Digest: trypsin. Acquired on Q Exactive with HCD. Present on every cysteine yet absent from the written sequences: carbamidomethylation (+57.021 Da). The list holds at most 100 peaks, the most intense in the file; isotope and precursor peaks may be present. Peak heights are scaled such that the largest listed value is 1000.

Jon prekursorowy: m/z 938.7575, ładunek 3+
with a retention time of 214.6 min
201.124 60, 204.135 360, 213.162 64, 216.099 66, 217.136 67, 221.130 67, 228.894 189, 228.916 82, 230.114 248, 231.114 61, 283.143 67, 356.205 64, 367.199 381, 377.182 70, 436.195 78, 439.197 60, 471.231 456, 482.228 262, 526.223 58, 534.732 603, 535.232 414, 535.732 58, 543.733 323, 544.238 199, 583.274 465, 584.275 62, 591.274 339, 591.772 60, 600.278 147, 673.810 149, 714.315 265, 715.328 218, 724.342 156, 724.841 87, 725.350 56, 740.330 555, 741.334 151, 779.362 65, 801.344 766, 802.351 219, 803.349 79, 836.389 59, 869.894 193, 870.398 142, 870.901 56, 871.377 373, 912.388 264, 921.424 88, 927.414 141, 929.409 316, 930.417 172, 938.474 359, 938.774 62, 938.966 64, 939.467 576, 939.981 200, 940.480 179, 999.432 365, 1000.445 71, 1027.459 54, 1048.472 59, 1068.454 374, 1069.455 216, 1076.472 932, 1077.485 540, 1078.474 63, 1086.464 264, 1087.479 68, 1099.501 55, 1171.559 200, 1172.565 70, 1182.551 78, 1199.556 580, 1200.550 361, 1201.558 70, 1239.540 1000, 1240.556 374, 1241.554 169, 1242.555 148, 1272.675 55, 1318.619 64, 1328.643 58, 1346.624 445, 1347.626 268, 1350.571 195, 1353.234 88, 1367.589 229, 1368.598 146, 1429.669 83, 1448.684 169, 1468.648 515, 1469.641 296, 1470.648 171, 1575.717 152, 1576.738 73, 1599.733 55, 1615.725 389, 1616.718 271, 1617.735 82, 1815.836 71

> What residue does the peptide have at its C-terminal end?
That is lysine (K).

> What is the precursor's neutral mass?
2813.251 Da, the result of (m/z minus 1.00728) times 3.

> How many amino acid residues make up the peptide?
24 residues.

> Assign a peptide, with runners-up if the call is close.
RQADGPDMQSLFTQYFQSMTDYGK
Est. probability: 0.99
Lower-ranked matches: -

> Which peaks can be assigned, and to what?
- 204.135: y2
- 367.199: y3
- 482.228: y4
- 583.274: y5
- 714.315: y6
- 801.344: y7
- 929.409: y8
- 1076.472: y9
- 1239.540: y10
- 1367.589: y11
- 1468.648: y12
- 1615.725: y13
- 1815.836: y15
- 356.205: b3
- 471.231: b4
- 740.330: b7
- 871.377: b8
- 436.195: b8++
- 999.432: b9
- 1086.464: b10
- 543.733: b10++
- 1199.556: b11
- 600.278: b11++
- 1346.624: b12
- 673.810: b12++
- 724.342: b13++
- 1575.717: b14
- 869.894: b15++
- 912.388: y8-NH3
- 1350.571: y11-NH3
- 1068.454: b10-H2O
- 534.732: b10-H2O++
- 591.274: b11-H2O++
- 1429.669: b13-H2O
- 715.328: b13-H2O++
- 779.362: b14-H2O++
- 1171.559: a11
- 1318.619: a12
- 201.124: int SL
- 216.099: int QS
- 230.114: int TQ
- 377.182: int FTQ
- 439.197: int QYF
- 535.232: b10-H2O++ M+1
- 535.732: b10-H2O++ M+2
- 544.238: b10++ M+1
- 584.275: y5 M+1
- 591.772: b11-H2O++ M+1
- 724.841: b13++ M+1
- 741.334: b7 M+1
- 802.351: y7 M+1
- 803.349: y7 M+2
- 870.398: b15++ M+1
- 870.901: b15++ M+2
- 930.417: y8 M+1
- 1069.455: b10-H2O M+1
- 1077.485: y9 M+1
- 1172.565: a11 M+1
- 1200.550: b11 M+1
- 1201.558: b11 M+2
- 1347.626: b12 M+1
- 1368.598: y11 M+1
- 1469.641: y12 M+1
- 1470.648: y12 M+2
- 1616.718: y13 M+1
- 1617.735: y13 M+2

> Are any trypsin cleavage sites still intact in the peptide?
No cut occurred after R1, so the count is 1.

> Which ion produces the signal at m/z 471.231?
The peak at m/z 471.231 comes from b4, that is, the first 4 residues (RQAD), charge 1+.

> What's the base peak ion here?
You are looking at y10 at m/z 1239.540, which corresponds to the last 10 residues (YFQSMTDYGK), charge 1+.